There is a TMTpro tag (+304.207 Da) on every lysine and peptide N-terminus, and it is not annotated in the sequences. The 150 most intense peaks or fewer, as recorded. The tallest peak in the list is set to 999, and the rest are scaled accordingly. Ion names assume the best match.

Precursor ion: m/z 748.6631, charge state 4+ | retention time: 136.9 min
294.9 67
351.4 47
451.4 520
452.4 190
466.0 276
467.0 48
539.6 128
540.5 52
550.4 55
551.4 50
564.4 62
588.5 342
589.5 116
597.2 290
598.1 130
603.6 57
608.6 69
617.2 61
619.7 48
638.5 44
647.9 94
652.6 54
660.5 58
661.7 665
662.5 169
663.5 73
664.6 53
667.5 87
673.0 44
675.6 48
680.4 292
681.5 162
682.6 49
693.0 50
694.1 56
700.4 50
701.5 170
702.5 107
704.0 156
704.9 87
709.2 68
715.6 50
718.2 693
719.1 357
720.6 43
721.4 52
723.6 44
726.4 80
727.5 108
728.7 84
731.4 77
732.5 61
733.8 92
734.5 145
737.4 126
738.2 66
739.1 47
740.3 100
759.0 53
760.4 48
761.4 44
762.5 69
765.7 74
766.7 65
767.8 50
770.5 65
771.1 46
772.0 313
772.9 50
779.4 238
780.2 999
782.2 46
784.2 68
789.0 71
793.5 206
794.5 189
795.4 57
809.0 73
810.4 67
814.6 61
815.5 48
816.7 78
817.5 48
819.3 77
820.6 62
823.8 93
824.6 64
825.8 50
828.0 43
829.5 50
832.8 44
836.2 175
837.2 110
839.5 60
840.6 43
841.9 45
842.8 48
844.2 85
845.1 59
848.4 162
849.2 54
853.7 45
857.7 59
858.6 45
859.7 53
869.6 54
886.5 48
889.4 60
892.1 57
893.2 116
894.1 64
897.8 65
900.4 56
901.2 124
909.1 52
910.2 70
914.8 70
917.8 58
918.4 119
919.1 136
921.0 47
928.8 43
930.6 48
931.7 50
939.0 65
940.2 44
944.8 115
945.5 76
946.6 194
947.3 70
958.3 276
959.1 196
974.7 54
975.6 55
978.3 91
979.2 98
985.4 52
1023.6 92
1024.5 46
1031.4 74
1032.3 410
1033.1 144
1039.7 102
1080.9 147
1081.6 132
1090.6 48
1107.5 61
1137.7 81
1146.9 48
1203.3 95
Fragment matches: y1 451.4, b5²⁺ 466.0, b6²⁺ 539.6, y2 588.5, y2 13C 589.5, b8²⁺ 661.7, b3 680.4, b3 13C 681.5, y3 701.5, b9²⁺ 718.2, y11²⁺ 779.4, b4 793.5, y4 814.6, y12²⁺ 836.2, b5 930.6, y14²⁺ 958.3
Rank 1: FVELHFDELPSSELETILHK
How sure: near certain
Alternative assignments: none in contention
Formula: C126[13C]14H217N27[15N]4O40
Theoretical neutral mass: 2990.6250 Da
Precursor mass error: -0.6 ppm
Cleavages seen: 10 of 19
Source protein: Midasin (MDN1, Q9NU22)

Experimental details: The biological source of the sample is Homo sapiens. Conditions of this sample: strain: HEK293T; material: cultured cells; extract: AHA-labelled newly synthesized proteins, streptavidin enrichment. Protease for the digest: trypsin. MS instrument: Orbitrap Fusion Lumos | fragmentation: CID. MS2 resolution: low (0.5 m/z tolerance).